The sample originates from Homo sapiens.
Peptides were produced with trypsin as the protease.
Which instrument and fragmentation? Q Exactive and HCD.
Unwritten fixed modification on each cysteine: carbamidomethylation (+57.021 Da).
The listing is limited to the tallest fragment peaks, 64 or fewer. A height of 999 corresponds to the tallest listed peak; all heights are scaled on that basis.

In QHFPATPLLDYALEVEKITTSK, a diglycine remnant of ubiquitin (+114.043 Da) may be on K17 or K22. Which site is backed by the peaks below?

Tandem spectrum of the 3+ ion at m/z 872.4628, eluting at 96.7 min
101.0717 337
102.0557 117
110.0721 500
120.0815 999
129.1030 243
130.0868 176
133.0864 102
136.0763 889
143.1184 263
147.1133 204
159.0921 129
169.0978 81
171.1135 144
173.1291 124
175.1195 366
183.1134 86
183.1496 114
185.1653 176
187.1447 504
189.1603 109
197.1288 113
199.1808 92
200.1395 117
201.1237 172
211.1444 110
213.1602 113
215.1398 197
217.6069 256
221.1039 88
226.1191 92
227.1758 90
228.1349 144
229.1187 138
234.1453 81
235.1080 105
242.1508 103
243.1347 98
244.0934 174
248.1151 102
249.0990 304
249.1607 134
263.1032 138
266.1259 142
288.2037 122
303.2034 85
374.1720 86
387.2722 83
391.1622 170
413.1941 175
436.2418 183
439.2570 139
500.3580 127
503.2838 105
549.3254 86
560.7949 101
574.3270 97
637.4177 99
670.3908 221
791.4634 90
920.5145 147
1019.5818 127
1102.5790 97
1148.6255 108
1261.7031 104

The peptide is QHFPATPLLDYALEVEK[+114.0429]ITTSK, with the modification on K17. Fits K17, not K22: y1+ at 147.1133, y4+ at 436.2418 and y5+ at 549.3254.

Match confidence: 99%
Ion assignments: 120.0815 Imm-F, 136.0763 Imm-Y, 187.1447 int(IT-CO), 110.0721 Imm-H, 101.0717 a1+, 249.0990 b2-NH3+, 129.1030 y1-H2O+, 147.1133 y1+, 215.1398 int(IT), 436.2418 y4+, 130.0868 y1-NH3+, 413.1941 b3+, 201.1237 int(LD-CO), 920.5145 y7+, 266.1259 b2+, 439.2570 int(PLLD), 229.1187 int(LD), 1019.5818 y8+, 102.0557 Imm-E, 183.1496 int(PL-CO), 197.1288 int(IT-H2O), 211.1444 int(PL), 1148.6255 y9+, 503.2838 b9++, 235.1080 int(YA), 1261.7031 y10+, 248.1151 b2-H2O+, 560.7949 b10++, 243.1347 int(LE), 1102.5790 b10-H2O+, 199.1808 int(LL-CO), 791.4634 y6+, 227.1758 int(LL), 549.3254 y5+, 169.0978 int(PA), 234.1453 y2+